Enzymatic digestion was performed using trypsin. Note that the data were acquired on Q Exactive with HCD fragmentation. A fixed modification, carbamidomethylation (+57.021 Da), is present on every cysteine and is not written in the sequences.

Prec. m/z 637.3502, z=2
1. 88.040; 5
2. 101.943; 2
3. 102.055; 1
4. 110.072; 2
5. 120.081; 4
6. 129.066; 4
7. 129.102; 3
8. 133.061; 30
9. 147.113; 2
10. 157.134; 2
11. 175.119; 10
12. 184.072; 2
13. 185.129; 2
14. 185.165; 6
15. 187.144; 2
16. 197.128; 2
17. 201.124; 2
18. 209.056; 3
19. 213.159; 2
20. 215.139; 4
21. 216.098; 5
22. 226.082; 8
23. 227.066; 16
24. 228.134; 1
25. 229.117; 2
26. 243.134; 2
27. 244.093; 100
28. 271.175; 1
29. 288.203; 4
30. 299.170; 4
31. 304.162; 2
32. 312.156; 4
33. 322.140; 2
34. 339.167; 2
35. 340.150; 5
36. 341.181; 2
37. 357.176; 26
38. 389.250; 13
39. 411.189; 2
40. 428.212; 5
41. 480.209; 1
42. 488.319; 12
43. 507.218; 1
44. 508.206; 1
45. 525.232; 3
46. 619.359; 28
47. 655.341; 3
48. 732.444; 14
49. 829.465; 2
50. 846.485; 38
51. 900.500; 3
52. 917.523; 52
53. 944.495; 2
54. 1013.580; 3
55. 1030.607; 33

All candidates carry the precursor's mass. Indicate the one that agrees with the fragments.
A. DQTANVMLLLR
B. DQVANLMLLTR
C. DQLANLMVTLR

C = DQLANLMVTLR. Matched ions (b and y): 4 for A, 4 for B and 13 for C.

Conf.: 99%
Fragment annotation: y1 175.119, y2 288.203, y3 389.250, y4 488.319, y5 619.359, y6 732.444, y7 846.485, y8 917.523, y9 1030.607, b2 244.093, b3 357.176, b4 428.212, b6 655.341, y2-17 271.175, y7-17 829.465, y8-17 900.500, y9-17 1013.580, b2-18 226.082, b2-17 227.066, b3-18 339.167, b3-17 340.150, b4-17 411.189, b5-17 525.232, a1 88.040, a2 216.098, internal-LA-28 157.134, internal-LA 185.129, internal-TL-28 187.144, internal-TL-18 197.128, internal-VT 201.124, internal-TL 215.139, internal-NL 228.134, internal-LAN 299.170